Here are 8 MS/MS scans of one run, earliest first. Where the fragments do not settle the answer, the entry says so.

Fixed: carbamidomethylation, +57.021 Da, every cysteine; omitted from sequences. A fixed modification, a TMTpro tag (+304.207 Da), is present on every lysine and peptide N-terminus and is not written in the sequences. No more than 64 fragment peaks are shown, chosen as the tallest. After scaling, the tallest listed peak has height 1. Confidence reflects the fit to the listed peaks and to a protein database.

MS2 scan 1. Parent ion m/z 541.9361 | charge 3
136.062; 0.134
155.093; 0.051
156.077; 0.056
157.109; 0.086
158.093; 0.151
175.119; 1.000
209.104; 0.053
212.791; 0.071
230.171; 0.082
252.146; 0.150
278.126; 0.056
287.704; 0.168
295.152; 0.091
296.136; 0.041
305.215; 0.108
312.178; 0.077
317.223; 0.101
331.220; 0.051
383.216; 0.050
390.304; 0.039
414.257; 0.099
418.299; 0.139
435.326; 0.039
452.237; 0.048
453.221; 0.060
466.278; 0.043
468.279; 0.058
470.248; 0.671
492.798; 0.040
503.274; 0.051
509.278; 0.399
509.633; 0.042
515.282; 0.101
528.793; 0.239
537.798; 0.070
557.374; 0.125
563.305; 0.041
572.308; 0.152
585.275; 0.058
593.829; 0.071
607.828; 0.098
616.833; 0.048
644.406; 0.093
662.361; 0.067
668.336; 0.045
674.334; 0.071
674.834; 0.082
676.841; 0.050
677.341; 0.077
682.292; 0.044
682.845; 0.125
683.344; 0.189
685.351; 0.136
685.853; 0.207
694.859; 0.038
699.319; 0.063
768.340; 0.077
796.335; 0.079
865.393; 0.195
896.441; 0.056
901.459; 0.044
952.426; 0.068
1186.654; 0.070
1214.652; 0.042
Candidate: LRSPS[+79.9663]NDSAHR
Assignment confidence: 99%
Theoretical neutral mass: 1622.7851 Da
Backbone bonds with an ion: 9 of 10
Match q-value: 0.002
Neutral mass: 1622.786 Da
Fragment matches:
* 175.12 = y1
* 312.18 = y2
* 383.22 = y3
* 470.25 = y4
* 585.28 = y5
* 699.32 = y6
* 418.30 = b1
* 287.70 = b2++
* 331.22 = b3++
* 157.11 = y1-H2O
* 158.09 = y1-NH3
* 295.15 = y2-NH3
* 452.24 = y4-H2O
* 453.22 = y4-NH3
* 682.29 = y6-NH3
* 768.34 = y7-H3PO4
* 865.39 = y8-H3PO4
* 952.43 = y9-H3PO4
* 557.37 = b2-NH3
* 644.41 = b3-NH3
* 414.26 = b5-H3PO4++
* 528.79 = b7-H3PO4++
* 572.31 = b8-H3PO4++
* 1214.65 = b9-H3PO4
* 607.83 = b9-H3PO4++
* 390.30 = a1
* 509.28 = p-H3PO4+++
* 209.10 = internal-AH
* 278.13 = internal-SAH-H2O
* 296.14 = internal-SAH
* 305.22 = intact tag

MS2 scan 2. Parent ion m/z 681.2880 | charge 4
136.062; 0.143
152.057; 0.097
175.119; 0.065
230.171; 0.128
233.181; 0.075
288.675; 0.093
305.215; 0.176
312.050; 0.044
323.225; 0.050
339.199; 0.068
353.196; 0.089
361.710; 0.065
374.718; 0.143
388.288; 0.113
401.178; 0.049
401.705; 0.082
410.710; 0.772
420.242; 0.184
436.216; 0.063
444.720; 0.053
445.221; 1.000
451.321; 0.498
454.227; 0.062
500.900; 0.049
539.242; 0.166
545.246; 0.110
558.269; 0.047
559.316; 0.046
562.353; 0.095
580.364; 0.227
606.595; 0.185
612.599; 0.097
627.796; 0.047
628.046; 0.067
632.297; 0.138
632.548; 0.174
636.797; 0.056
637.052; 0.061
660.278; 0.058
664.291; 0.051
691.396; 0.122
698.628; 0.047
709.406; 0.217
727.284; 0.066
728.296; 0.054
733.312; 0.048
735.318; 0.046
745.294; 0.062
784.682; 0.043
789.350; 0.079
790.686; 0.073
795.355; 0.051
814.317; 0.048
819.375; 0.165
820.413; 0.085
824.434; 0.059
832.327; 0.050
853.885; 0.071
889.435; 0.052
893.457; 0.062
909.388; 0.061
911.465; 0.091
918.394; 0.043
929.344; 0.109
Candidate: DREDS[+79.9663]PERCS[+79.9663]DSDEEK
Assignment confidence: 65%
Also possible: DREDS[+79.9663]PERCSDS[+79.9663]DEEK 35%
Neutral mass: 2721.123 Da
Fragment matches (top candidate):
* 451.32 = y1
* 580.36 = y2
* 709.41 = y3
* 824.43 = y4
* 911.47 = y5
* 420.24 = b1
* 288.68 = b2++
* 353.20 = b3++
* 820.41 = b4
* 410.71 = b4++
* 562.35 = y2-H2O
* 691.40 = y3-H2O
* 893.46 = y5-H2O
* 819.38 = y11-H3PO4++
* 559.32 = b2-NH3
* 401.71 = b4-H2O++
* 889.44 = b5-H3PO4
* 445.22 = b5-H3PO4++
* 558.27 = b7-H3PO4++
* 401.18 = internal-RED
* 305.22 = intact tag

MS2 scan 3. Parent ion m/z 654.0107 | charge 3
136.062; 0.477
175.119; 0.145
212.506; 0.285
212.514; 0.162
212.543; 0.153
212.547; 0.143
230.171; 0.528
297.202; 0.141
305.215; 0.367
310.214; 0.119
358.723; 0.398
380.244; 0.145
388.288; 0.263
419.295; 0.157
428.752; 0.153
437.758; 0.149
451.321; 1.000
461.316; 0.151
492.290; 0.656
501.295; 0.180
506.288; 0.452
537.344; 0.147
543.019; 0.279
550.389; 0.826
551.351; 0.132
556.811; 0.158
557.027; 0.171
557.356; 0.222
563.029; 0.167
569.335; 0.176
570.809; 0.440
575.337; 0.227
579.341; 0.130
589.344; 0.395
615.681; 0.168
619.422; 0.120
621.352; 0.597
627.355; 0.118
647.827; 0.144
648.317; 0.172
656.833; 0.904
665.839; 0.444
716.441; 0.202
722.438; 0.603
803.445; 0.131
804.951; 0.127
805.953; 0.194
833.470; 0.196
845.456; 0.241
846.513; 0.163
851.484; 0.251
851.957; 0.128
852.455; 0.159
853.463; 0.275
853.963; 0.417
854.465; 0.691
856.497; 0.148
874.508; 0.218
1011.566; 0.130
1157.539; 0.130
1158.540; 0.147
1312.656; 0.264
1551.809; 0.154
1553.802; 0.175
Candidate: RSVS[+79.9663]ASHEGDVK
Assignment confidence: 80%
Also possible: RS[+79.9663]VSASHEGDVK 15%
Neutral mass: 1959.010 Da
Fragment matches (top candidate):
* 451.32 = y1
* 550.39 = y2
* 722.44 = y4
* 851.48 = y5
* 461.32 = b1
* 833.47 = y5-H2O
* 716.44 = b4-H3PO4
* 358.72 = b4-H3PO4++
* 874.51 = b6-H3PO4
* 437.76 = b6-H3PO4++
* 1011.57 = b7-H3PO4
* 506.29 = b7-H3PO4++
* 570.81 = b8-H3PO4++
* 1312.66 = b10-H3PO4
* 656.83 = b10-H3PO4++
* 619.42 = a3
* 621.35 = p-H3PO4+++
* 305.22 = intact tag

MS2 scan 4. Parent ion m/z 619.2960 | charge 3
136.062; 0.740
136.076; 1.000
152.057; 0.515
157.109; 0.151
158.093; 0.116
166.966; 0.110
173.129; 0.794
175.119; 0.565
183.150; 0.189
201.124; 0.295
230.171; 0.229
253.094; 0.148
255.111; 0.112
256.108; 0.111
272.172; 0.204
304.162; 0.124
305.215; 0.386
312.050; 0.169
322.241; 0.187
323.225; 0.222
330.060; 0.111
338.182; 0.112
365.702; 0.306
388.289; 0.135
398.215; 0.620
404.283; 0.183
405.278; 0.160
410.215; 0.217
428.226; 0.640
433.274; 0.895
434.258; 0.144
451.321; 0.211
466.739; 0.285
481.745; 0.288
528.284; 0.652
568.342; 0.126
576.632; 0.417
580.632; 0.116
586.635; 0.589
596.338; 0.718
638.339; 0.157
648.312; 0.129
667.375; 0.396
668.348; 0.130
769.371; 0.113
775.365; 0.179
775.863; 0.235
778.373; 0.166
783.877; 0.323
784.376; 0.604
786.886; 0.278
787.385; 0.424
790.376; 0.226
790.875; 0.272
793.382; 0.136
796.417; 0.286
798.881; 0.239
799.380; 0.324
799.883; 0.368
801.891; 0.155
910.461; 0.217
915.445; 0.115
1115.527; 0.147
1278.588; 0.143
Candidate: QYAENYTRPSS[+79.9663]R
Assignment confidence: 70%
Also possible: QYAENYTRPS[+79.9663]SR 25%
Neutral mass: 1854.866 Da
Fragment matches (top candidate):
* 175.12 = y1
* 433.27 = b1
* 596.34 = b2
* 667.38 = b3
* 796.42 = b4
* 910.46 = b5
* 157.11 = y1-H2O
* 158.09 = y1-NH3
* 428.23 = y4-H3PO4
* 481.75 = y8-H3PO4++
* 405.28 = a1
* 568.34 = a2
* 586.64 = p-H3PO4+++
* 136.08 = immonium Y
* 305.22 = intact tag

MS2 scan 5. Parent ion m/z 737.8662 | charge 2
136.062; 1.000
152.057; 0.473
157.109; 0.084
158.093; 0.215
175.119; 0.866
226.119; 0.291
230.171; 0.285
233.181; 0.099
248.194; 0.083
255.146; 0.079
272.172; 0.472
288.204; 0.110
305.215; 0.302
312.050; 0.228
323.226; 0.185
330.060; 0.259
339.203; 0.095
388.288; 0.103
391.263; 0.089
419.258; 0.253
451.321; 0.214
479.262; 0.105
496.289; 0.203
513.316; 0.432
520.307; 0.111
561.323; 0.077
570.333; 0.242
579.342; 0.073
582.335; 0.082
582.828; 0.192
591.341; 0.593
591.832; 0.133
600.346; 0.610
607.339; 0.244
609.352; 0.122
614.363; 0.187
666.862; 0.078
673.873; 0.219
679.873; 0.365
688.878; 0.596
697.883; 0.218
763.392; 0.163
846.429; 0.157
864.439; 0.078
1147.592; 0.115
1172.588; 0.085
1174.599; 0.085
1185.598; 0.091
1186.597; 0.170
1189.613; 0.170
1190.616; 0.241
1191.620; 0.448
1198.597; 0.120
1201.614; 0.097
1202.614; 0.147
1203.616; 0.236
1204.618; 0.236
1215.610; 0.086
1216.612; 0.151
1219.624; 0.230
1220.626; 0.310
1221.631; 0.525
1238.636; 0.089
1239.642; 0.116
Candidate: NTSSS[+79.9663]TPQLR
Assignment confidence: 60%
Also possible: NTSS[+79.9663]STPQLR 30%
Neutral mass: 1473.718 Da
Fragment matches (top candidate):
* 175.12 = y1
* 288.20 = y2
* 513.32 = y4
* 614.36 = y5
* 419.26 = b1
* 520.31 = b2
* 607.34 = b3
* 157.11 = y1-H2O
* 158.09 = y1-NH3
* 496.29 = y4-NH3
* 763.39 = b5-H3PO4
* 864.44 = b6-H3PO4
* 391.26 = a1
* 579.34 = a3
* 688.88 = p-H3PO4++
* 339.20 = internal-PQL
* 305.22 = intact tag

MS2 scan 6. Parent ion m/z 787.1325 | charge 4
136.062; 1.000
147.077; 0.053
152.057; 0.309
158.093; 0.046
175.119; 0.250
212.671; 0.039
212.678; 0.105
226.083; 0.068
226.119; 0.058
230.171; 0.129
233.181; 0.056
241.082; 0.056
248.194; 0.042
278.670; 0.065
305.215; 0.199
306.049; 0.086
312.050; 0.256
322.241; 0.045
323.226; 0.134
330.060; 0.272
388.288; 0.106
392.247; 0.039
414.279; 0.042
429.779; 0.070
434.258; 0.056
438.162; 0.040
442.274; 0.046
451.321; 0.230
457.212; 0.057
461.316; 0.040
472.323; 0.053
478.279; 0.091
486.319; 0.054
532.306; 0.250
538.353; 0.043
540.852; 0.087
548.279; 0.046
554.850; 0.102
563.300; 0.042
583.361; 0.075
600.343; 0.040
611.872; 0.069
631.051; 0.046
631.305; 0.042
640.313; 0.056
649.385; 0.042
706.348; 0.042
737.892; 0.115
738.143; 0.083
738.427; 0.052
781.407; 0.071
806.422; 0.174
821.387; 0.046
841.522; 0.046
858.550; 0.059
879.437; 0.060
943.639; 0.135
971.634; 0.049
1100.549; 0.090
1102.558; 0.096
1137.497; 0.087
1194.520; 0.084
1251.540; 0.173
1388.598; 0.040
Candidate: RVLGQLHGGPSS[+79.9663]CSATGTNRSDQYGR
Assignment confidence: 35%
Also possible: RVLGQLHGGPS[+79.9663]SCSATGTNRSDQYGR 25%; RVLGQLHGGPSSCSATGTNRS[+79.9663]DQYGR 10%; RVLGQLHGGPSSCS[+79.9663]ATGTNRSDQYGR 5%
Neutral mass: 3144.501 Da
Fragment matches (top candidate):
* 175.12 = y1
* 461.32 = b1
* 858.55 = b5
* 429.78 = b5++
* 971.63 = b6
* 486.32 = b6++
* 554.85 = b7++
* 583.36 = b8++
* 611.87 = b9++
* 631.31 = b15+++
* 158.09 = y1-NH3
* 841.52 = b5-NH3
* 738.43 = b12-H3PO4++
* 943.64 = a6
* 305.22 = intact tag

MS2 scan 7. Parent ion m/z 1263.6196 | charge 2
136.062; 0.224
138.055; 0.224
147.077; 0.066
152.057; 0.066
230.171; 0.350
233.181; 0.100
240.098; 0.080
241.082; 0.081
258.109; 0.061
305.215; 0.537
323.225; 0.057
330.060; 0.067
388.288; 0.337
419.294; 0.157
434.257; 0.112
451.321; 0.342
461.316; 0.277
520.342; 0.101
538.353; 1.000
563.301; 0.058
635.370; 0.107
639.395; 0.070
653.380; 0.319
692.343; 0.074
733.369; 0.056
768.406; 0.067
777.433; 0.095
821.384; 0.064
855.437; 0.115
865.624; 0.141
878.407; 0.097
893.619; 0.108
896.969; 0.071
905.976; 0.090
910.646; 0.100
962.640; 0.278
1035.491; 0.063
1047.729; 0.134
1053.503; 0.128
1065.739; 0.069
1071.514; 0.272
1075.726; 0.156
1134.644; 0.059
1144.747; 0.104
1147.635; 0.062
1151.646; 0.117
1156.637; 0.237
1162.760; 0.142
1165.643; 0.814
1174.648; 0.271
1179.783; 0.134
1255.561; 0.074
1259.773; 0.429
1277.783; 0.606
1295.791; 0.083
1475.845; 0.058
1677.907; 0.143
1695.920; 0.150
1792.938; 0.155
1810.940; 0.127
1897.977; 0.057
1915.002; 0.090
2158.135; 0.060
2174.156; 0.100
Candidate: RKS[+79.9663]LSDS[+79.9663]ESDDSK
Assignment confidence: 90%
Also possible: RKS[+79.9663]LSDSES[+79.9663]DDSK 5%
Theoretical neutral mass: 2525.2233 Da
Backbone bonds with an ion: 7 of 12
Neutral mass: 2525.225 Da
Fragment matches (top candidate):
* 451.32 = y1
* 538.35 = y2
* 653.38 = y3
* 768.41 = y4
* 855.44 = y5
* 461.32 = b1
* 893.62 = b2
* 520.34 = y2-H2O
* 635.37 = y3-H2O
* 1053.50 = y7-H3PO4
* 1255.56 = y9-H3PO4
* 962.64 = b3-H3PO4
* 1075.73 = b4-H3PO4
* 1162.76 = b5-H3PO4
* 1277.78 = b6-H3PO4
* 639.40 = b6-H3PO4++
* 865.62 = a2
* 305.22 = intact tag

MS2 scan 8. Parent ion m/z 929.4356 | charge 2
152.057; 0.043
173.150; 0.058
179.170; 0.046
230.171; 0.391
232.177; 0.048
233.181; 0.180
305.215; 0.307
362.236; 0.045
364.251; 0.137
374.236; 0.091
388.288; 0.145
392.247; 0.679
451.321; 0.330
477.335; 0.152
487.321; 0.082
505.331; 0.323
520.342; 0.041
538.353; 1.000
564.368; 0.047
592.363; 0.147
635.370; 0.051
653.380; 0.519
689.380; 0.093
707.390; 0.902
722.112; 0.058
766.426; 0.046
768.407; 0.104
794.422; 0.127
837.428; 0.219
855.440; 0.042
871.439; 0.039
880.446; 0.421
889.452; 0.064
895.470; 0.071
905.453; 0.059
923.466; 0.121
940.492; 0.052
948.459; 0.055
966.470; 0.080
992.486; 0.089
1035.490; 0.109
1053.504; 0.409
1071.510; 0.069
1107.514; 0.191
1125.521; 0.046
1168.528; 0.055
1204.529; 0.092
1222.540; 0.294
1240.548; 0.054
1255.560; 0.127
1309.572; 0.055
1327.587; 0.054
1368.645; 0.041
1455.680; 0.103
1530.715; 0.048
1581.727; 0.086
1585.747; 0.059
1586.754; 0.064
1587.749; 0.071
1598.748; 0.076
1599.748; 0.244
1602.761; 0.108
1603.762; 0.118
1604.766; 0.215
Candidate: SLSDSES[+79.9663]DDSK
Assignment confidence: 99%
Theoretical neutral mass: 1856.8538 Da
Backbone bonds with an ion: 10 of 10
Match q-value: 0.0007
Neutral mass: 1856.857 Da
Fragment matches:
* 451.32 = y1
* 538.35 = y2
* 653.38 = y3
* 768.41 = y4
* 392.25 = b1
* 505.33 = b2
* 592.36 = b3
* 707.39 = b4
* 794.42 = b5
* 923.47 = b6
* 520.34 = y2-H2O
* 635.37 = y3-H2O
* 837.43 = y5-H3PO4
* 966.47 = y6-H3PO4
* 1053.50 = y7-H3PO4
* 1168.53 = y8-H3PO4
* 1255.56 = y9-H3PO4
* 1368.65 = y10-H3PO4
* 487.32 = b2-H2O
* 689.38 = b4-H2O
* 905.45 = b6-H2O
* 992.49 = b7-H3PO4
* 1107.51 = b8-H3PO4
* 1222.54 = b9-H3PO4
* 1309.57 = b10-H3PO4
* 364.25 = a1
* 477.34 = a2
* 564.37 = a3
* 766.43 = a5
* 895.47 = a6
* 880.45 = p-H3PO4++
* 305.22 = intact tag

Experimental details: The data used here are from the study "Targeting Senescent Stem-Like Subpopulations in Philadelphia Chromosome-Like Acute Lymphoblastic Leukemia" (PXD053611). Sample source (organism): Mus musculus. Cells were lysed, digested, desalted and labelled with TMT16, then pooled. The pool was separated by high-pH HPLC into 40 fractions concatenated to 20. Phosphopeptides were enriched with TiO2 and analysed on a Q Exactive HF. The sample: run type: fraction series; material: leukemia cells from xenograft; health: CRLF2-rearranged Ph-like B-cell acute lymphoblastic leukemia; treatment: ruxolitinib in vivo; extract: TiO2 phosphopeptide enrichment; mixed channels: ruxolitinib 0, 3, 7, 28, 56 days in two xenograft models; fraction: 3. Proteins were subjected to digestion with trypsin. How were the spectra acquired? On Q Exactive HF, using HCD.